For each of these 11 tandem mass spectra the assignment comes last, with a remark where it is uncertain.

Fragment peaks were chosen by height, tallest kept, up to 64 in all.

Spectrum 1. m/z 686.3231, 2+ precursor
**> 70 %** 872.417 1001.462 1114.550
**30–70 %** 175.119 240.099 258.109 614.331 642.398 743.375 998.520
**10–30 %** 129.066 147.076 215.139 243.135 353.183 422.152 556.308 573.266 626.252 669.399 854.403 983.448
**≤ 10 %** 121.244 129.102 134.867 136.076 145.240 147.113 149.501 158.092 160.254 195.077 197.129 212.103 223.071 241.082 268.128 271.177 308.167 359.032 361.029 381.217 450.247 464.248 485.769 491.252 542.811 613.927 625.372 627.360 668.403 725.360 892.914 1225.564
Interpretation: EQLEEEE[-18.0106]EAKR (0.40) or EQLEEEEE[-18.0106]AKR (0.40)
The fragments leave the site open.
Protein: Myosin-9 (Myh9, Q8VDD5)
Position in protein: 1343-1353
Species: Mus musculus
Observed mass: 1370.632 Da
Ion assignments, taking the likeliest candidate: 175.119 is y1 | 614.331 is y5 | 743.375 is y6 | 872.417 is y7 | 1001.462 is y8 | 1114.550 is y9 | 258.109 is b2 | 158.092 is y1-NH3 | 725.360 is y6-H2O | 854.403 is y7-H2O | 983.448 is y8-H2O | 240.099 is b2-H2O | 241.082 is b2-NH3 | 353.183 is b3-H2O | 215.139 is int. LE-CO | 243.135 is int. LE

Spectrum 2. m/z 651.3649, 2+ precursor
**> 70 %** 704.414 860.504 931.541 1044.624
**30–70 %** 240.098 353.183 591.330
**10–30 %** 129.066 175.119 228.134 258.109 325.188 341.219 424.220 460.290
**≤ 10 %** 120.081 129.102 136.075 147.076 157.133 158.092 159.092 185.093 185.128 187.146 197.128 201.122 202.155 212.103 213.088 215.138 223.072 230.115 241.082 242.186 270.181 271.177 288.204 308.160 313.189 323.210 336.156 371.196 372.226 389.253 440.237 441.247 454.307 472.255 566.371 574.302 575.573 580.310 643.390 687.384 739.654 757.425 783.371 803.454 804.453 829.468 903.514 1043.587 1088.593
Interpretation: EQLAK[+27.9949]LMATLR (0.90)
Observed mass: 1300.715 Da
Ion assignments: 175.119 is y1 | 288.204 is y2 | 389.253 is y3 | 460.290 is y4 | 591.330 is y5 | 704.414 is y6 | 860.504 is y7 | 931.541 is y8 | 1044.624 is y9 | 258.109 is b2 | 371.196 is b3 | 158.092 is y1-NH3 | 271.177 is y2-NH3 | 372.226 is y3-NH3 | 574.302 is y5-NH3 | 687.384 is y6-NH3 | 240.098 is b2-H2O | 241.082 is b2-NH3 | 353.183 is b3-H2O | 424.220 is b4-H2O | 580.310 is b5-H2O | 230.115 is a2 | 157.133 is int. LA-CO | 185.128 is int. LA | 187.146 is int. TL-CO | 197.128 is int. TL-H2O | 215.138 is int. TL | 228.134 is int. AK[+27.9949] | 242.186 is int. K[+27.9949]L-CO | 270.181 is int. K[+27.9949]L | 313.189 is int. QLA | 341.219 is int. LAK[+27.9949] | 454.307 is int. LAK[+27.9949]L

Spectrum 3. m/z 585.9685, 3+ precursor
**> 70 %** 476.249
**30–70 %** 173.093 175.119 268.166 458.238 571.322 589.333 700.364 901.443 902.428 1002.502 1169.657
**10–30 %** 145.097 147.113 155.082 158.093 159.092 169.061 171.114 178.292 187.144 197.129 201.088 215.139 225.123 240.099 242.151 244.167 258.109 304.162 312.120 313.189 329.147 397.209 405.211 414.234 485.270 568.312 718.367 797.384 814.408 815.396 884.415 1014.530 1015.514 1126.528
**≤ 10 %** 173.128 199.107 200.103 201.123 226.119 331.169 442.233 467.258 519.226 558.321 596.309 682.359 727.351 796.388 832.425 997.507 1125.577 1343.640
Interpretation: none found
Observed mass: 1754.884 Da

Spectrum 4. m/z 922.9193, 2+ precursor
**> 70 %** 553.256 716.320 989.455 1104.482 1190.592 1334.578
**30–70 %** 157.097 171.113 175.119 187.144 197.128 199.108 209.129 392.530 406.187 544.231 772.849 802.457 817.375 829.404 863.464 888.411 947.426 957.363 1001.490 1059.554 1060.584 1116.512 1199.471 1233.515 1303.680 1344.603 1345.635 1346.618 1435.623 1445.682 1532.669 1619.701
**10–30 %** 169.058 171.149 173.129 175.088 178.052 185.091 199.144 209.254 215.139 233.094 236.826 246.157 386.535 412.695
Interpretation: NNLRNEDTATYFC[+57.0215]AR (0.99)
Protein: Anti-V3 immunglobulin heavy chain (A0A978W7D4)
Position in protein: 84-98
Species: Mus musculus
Observed mass: 1843.824 Da
Specificity: one end was not made by the enzyme
Ion assignments: 175.119 is y1 | 246.157 is y2 | 406.187 is y3 | 553.256 is y4 | 716.320 is y5 | 817.375 is y6 | 888.411 is y7 | 989.455 is y8 | 1104.482 is y9 | 1233.515 is y10 | 544.231 is y9-NH3²⁺

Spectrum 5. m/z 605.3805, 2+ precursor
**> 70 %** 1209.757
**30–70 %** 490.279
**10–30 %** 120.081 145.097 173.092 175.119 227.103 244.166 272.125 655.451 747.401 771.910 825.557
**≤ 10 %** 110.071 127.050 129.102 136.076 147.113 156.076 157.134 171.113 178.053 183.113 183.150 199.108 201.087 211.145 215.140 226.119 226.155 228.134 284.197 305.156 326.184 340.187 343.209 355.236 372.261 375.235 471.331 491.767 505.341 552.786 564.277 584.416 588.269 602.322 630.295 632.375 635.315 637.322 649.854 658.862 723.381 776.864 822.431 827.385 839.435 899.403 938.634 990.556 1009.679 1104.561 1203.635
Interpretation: AEAIK[+42.0106]ALVKPK (0.90)
Protein: Large ribosomal subunit protein eL29 (RPL29, P47914)
Position in protein: 69-79
Species: Homo sapiens
Observed mass: 1208.746 Da
Ion assignments: 147.113 is y1 | 244.166 is y2 | 372.261 is y3 | 471.331 is y4 | 584.416 is y5 | 655.451 is y6 | 825.557 is y7 | 938.634 is y8 | 1009.679 is y9 | 505.341 is y9²⁺ | 201.087 is b2 | 272.125 is b3 | 129.102 is y1-H2O | 226.155 is y2-H2O | 355.236 is y3-NH3 | 284.197 is y5-NH3²⁺ | 173.092 is a2 | 1209.757 is precursor

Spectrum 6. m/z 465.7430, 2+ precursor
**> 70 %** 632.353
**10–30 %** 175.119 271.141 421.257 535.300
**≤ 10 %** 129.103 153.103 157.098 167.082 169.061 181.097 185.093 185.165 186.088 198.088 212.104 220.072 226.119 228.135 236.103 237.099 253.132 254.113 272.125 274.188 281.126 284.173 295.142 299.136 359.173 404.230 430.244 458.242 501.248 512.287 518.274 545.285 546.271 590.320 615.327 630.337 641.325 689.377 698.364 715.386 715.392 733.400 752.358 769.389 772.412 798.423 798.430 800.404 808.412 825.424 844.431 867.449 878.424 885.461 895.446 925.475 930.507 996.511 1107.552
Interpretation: NTT[-18.0106]PNFVR (0.50) or NT[-18.0106]TPNFVR (0.35)
The fragments leave the site open.
Observed mass: 929.471 Da
Ion assignments, taking the likeliest candidate: 175.119 is y1 | 274.188 is y2 | 421.257 is y3 | 535.300 is y4 | 632.353 is y5 | 715.386 is y6 | 299.136 is b3 | 404.230 is y3-NH3 | 518.274 is y4-NH3 | 615.327 is y5-NH3 | 698.364 is y6-NH3 | 798.423 is y7-H2O | 198.088 is b2-H2O | 281.126 is b3-H2O | 271.141 is a3 | 153.103 is int. T[-18.0106]P-CO | 157.098 is int. TT[-18.0106]-CO | 167.082 is int. TT[-18.0106]-H2O | 181.097 is int. T[-18.0106]P | 185.093 is int. TT[-18.0106] | 212.104 is int. PN | 295.142 is int. T[-18.0106]PN | 359.173 is int. PNF | 458.242 is int. PNFV

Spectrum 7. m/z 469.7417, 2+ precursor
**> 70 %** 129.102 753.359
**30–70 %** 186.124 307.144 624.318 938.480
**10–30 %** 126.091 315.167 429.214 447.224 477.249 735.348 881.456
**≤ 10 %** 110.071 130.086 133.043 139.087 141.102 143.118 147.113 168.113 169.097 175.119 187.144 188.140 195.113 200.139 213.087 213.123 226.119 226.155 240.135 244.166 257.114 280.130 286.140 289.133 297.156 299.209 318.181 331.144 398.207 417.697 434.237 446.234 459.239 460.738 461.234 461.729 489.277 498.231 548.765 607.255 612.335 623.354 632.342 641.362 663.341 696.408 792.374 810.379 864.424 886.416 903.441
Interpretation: GKEFK[+42.0106]C[+57.0215]K (0.90)
Observed mass: 937.469 Da
Ion assignments: 147.113 is y1 | 307.144 is y2 | 477.249 is y3 | 624.318 is y4 | 753.359 is y5 | 881.456 is y6 | 186.124 is b2 | 315.167 is b3 | 632.342 is b5 | 792.374 is b6 | 129.102 is y1-H2O | 130.086 is y1-NH3 | 289.133 is y2-H2O | 459.239 is y3-H2O | 735.348 is y5-H2O | 864.424 is y6-NH3 | 168.113 is b2-H2O | 169.097 is b2-NH3 | 297.156 is b3-H2O | 460.738 is precursor-H2O²⁺ | 461.234 is precursor-NH3²⁺ | 938.480 is precursor | 318.181 is int. FK[+42.0106] | 331.144 is int. K[+42.0106]C[+57.0215] | 429.214 is int. EFK[+42.0106]-H2O | 447.224 is int. EFK[+42.0106] | 607.255 is int. EFK[+42.0106]C[+57.0215] | 126.091 is Imm-K(ac)-NH3 | 133.043 is Imm-C(cam) | 143.118 is Imm-K(ac)

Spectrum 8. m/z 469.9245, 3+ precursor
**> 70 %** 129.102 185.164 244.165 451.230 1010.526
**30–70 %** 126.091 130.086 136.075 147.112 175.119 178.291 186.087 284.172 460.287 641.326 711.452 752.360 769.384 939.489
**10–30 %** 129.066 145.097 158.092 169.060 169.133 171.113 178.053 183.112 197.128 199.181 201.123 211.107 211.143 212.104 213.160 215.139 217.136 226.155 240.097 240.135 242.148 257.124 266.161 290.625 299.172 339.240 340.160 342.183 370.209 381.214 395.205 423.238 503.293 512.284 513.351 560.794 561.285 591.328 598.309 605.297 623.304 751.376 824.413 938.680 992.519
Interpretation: VLGQAK[+42.0106]QEVEHK (0.90)
Observed mass: 1406.752 Da
Ion assignments: 147.112 is y1 | 284.172 is y2 | 512.284 is y4 | 641.326 is y5 | 769.384 is y6 | 939.489 is y7 | 1010.526 is y8 | 598.309 is y10²⁺ | 213.160 is b2 | 129.102 is y1-H2O | 130.086 is y1-NH3 | 266.161 is y2-H2O | 395.205 is y3-H2O | 751.376 is y6-H2O | 752.360 is y6-NH3 | 992.519 is y8-H2O | 560.794 is y9-H2O²⁺ | 561.285 is y9-NH3²⁺ | 381.214 is b4-NH3 | 185.164 is a2 | 257.124 is int. GQA | 299.172 is int. LGQ | 370.209 is int. QAK[+42.0106] | 126.091 is Imm-K(ac)-NH3

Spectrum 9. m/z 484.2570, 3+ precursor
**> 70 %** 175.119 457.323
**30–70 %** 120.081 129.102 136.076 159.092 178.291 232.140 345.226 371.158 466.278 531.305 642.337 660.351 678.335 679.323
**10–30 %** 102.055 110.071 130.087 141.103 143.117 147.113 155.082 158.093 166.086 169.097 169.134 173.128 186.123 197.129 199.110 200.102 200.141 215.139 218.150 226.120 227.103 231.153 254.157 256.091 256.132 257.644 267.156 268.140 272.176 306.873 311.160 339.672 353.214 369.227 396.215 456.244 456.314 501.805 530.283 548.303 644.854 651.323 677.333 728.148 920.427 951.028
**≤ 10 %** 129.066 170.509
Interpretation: QRPE[-18.0106]QGLEWIGR (0.80)
Observed mass: 1449.749 Da
Ion assignments: 175.119 is y1 | 232.140 is y2 | 345.226 is y3 | 531.305 is y4 | 660.351 is y5 | 311.160 is b5²⁺ | 678.335 is b6 | 339.672 is b6²⁺ | 396.215 is b7²⁺ | 158.093 is y1-NH3 | 257.644 is y4-NH3²⁺ | 642.337 is y5-H2O | 267.156 is b2-H2O | 268.140 is b2-NH3 | 102.055 is Imm-E | 159.092 is Imm-W

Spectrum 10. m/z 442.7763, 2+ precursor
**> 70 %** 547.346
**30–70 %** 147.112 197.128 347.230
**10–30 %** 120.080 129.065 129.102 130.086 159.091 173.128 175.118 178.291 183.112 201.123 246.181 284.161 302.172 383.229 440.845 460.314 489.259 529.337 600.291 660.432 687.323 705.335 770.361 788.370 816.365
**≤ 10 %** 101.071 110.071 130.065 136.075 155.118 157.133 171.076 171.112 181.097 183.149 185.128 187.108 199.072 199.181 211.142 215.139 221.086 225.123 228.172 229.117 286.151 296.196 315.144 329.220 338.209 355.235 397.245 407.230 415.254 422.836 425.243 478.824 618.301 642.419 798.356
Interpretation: [-18.0106]-EILSLTVK (0.75)
Observed mass: 883.538 Da
Ion assignments: 147.112 is y1 | 246.181 is y2 | 347.230 is y3 | 460.314 is y4 | 547.346 is y5 | 660.432 is y6 | 225.123 is b2 | 338.209 is b3 | 425.243 is b4 | 129.102 is y1-H2O | 130.086 is y1-NH3 | 228.172 is y2-H2O | 329.220 is y3-H2O | 529.337 is y5-H2O | 642.419 is y6-H2O | 407.230 is b4-H2O | 197.128 is a2 | 397.245 is a4 | 173.128 is int. LS-CO | 183.112 is int. LS-H2O | 201.123 is int. LS | 215.139 is int. LT | 284.161 is int. SLT-H2O | 302.172 is int. SLT | 415.254 is int. LSLT

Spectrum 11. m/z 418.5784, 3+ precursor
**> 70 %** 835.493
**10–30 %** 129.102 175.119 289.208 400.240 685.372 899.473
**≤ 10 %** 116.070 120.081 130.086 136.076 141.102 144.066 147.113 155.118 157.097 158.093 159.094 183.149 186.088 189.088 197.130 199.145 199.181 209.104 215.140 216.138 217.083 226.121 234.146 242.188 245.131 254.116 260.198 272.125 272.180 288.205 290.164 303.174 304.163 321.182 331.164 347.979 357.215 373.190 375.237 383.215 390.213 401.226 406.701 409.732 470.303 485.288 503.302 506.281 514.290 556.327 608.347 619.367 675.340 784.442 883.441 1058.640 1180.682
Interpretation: no reliable match
Observed mass: 1252.713 Da

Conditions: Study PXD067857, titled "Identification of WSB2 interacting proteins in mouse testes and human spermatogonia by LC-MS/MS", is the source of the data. Organisms in this study: Homo sapiens and Mus musculus. The peptides result from digestion with trypsin. The instrument in this experiment was Orbitrap Fusion Lumos. The software merged each recognised isotope cluster into one peak at charge 1.